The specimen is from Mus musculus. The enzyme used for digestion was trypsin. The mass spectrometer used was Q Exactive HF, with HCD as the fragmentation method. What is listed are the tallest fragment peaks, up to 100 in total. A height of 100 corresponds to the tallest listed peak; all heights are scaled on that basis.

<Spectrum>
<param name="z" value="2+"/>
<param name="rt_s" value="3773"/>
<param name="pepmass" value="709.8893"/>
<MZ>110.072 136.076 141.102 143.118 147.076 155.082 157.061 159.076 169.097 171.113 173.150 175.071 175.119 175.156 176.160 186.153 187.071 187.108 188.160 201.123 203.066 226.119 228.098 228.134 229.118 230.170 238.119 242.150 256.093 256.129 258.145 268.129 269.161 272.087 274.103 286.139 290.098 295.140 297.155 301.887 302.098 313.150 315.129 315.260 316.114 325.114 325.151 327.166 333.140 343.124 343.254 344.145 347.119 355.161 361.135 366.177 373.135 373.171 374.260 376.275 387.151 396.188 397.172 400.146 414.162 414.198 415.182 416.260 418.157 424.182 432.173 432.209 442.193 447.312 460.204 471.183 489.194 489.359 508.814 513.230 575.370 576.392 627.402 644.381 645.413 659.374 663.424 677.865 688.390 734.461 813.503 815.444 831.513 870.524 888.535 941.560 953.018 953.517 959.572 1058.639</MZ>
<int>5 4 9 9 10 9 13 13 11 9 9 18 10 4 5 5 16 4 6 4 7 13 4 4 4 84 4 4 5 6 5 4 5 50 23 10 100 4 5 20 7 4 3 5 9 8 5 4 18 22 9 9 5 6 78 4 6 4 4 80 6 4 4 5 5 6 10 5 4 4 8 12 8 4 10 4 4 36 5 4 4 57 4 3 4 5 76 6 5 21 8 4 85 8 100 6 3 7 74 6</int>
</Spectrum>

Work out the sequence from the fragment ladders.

With m/z 709.8893 and charge 2+, the precursor has a neutral mass of 1417.764 Da.

y ladder, read from the C-terminal end, beginning with water plus a proton (19.018):
y1 376.275: +357.257 = K(+229.16)
y2 489.359: +113.084 = L/I
y3 576.392: +87.033 = S
y4 663.424: +87.032 = S
y5 734.461: +71.037 = A
y6 831.513: +97.052 = P
y7 888.535: +57.022 = G
y8 959.572: +71.037 = A
y9 1058.639: +99.067 = V
Taking the last y ion from MH+ leaves 360.13 = a gap that this step does not resolve

b fragments, read from the N-terminus, starting with one proton (1.007):
b2 175.071: +174.064 = perhaps S + S
b3 290.098: +115.027 = D
b4 361.135: +71.037 = A
b5 460.204: +99.069 = V

Reading, N- to C-terminus: [174.064 Da]DAVAGPASSLK[TMT6plex] (unresolved stretches are given as masses). Read L as L or I.

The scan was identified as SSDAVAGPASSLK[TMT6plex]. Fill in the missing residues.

174.064: SS, 174.064 by calculation
Its calculated mass is 1417.762 Da, and the precursor gives 1417.764.

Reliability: 0.99
Assignments:
| m/z | ion |
|---|---|
| 376.275 | y(1) |
| 489.359 | y(2) |
| 576.392 | y(3) |
| 663.424 | y(4) |
| 734.461 | y(5) |
| 831.513 | y(6) |
| 416.260 | y(6)++ |
| 888.535 | y(7) |
| 959.572 | y(8) |
| 1058.639 | y(9) |
| 175.071 | b(2) |
| 290.098 | b(3) |
| 361.135 | b(4) |
| 460.204 | b(5) |
| 645.413 | y(4)-H2O |
| 813.503 | y(6)-H2O |
| 870.524 | y(7)-H2O |
| 941.560 | y(8)-H2O |
| 157.061 | b(2)-H2O |
| 272.087 | b(3)-H2O |
| 343.124 | b(4)-H2O |
| 442.193 | b(5)-H2O |
| 513.230 | b(6)-H2O |
| 147.076 | a(2) |
| 333.140 | a(4) |
| 432.209 | a(5) |
| 141.102 | int PA-CO |
| 143.118 | int AV-CO |
| 155.082 | int GP |
| 159.076 | int AS |
| 169.097 | int PA |
| 171.113 | int AV |
| 187.071 | int DA |
| 201.123 | int SL |
| 203.066 | int SD |
| 226.119 | int AGP |
| 228.134 | int VAG |
| 238.119 | int PAS-H2O |
| 242.150 | int AVA |
| 256.093 | int SDA-H2O |
| 256.129 | int PAS |
| 274.103 | int SDA |
| 286.139 | int DAV |
| 297.155 | int AGPA |
| 313.150 | int GPAS |
| 373.171 | int SDAV |
| 230.170 | tag ion |